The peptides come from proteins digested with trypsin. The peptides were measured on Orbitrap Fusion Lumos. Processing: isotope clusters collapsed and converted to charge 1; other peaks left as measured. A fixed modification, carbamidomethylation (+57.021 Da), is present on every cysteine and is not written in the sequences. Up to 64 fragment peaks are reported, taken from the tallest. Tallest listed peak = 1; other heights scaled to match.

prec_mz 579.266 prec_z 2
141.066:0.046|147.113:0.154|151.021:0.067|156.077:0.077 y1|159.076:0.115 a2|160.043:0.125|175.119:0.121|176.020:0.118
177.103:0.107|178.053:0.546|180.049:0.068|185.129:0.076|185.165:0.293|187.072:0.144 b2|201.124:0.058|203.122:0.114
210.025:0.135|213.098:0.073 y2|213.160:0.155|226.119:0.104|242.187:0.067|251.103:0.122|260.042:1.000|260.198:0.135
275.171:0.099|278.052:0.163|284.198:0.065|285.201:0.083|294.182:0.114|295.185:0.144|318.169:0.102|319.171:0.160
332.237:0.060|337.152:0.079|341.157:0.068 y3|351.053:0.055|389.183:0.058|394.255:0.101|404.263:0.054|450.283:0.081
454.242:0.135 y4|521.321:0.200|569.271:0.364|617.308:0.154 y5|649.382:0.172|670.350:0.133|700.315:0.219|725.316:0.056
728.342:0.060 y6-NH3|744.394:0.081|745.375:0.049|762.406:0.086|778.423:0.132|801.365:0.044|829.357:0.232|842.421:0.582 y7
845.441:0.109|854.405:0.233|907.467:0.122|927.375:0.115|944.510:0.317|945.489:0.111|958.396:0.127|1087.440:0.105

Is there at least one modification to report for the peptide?
Modifications to report: none.

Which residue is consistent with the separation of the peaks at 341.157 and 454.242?
The gap amounts to 113.085; the matching residue is leucine or isoleucine (L/I) at residue mass 113.084.

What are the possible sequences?
GEEPQYIQGH
Probability: 0.99